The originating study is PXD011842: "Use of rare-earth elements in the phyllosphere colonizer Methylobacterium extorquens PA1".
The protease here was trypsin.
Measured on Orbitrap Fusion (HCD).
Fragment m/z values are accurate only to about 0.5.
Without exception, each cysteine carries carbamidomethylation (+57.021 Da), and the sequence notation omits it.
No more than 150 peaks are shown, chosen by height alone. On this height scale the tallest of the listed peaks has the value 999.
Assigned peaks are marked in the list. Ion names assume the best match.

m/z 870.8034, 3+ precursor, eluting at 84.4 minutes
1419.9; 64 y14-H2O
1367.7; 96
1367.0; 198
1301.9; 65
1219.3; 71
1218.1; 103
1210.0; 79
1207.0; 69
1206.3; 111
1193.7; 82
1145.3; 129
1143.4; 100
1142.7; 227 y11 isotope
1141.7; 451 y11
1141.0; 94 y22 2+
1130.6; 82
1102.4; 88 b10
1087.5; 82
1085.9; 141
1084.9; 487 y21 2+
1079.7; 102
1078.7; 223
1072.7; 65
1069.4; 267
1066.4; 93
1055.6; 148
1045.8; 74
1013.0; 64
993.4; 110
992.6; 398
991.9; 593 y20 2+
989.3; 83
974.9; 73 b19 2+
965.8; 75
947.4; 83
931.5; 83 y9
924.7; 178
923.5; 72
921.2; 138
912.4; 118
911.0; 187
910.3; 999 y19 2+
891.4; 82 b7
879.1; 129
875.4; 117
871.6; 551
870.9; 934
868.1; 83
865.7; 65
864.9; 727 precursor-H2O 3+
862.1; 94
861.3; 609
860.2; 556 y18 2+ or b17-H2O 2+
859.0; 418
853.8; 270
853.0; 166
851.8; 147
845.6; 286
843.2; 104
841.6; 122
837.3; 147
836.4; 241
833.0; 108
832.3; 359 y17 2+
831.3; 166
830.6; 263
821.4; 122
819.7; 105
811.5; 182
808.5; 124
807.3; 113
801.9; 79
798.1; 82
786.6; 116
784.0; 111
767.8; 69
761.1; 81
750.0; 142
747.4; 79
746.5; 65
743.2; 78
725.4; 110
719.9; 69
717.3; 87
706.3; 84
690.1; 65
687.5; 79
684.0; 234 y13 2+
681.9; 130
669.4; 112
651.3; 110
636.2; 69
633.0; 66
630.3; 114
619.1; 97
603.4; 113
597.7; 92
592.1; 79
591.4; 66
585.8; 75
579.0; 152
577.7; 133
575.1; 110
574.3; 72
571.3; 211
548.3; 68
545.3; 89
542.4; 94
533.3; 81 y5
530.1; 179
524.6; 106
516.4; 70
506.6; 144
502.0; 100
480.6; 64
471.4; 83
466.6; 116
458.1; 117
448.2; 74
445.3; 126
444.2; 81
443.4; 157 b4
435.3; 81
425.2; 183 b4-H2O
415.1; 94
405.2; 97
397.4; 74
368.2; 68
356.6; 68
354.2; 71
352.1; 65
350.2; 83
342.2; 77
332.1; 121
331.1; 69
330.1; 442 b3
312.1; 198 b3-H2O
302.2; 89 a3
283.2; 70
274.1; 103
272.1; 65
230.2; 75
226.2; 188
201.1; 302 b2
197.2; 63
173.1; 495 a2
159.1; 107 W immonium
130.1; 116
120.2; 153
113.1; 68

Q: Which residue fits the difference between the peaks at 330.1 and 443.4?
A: With a residue mass of 113.1, leucine or isoleucine (L/I) matches the gap of 113.3.

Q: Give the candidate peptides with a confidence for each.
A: SLELWYVGPGAAPKPIGLVEGEATR, almost certain, 99%

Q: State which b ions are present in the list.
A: b2, b3, b4, b7, b10 and b19.